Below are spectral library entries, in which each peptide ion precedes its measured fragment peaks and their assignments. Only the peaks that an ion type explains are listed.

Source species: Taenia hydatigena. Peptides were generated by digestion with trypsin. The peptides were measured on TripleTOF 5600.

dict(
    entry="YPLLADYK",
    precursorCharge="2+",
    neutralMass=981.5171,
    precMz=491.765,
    mz=[129.102, 136.078, 147.115, 187.073, 211.145, 233.127, 261.122, 310.176, 425.204, 496.238, 609.320, 673.352, 722.404, 819.461, 982.520],
    i=[11, 17, 12, 10, 12, 18, 13, 59, 8, 14, 14, 20, 48, 80, 100],
    assignment=["y1-H2O", "immonium Y", "y1", "AD internal", "PL internal", "a2", "b2", "y2", "y3", "y4", "y5", "b6", "y6", "y7", "p"]
)
Confidence: very strong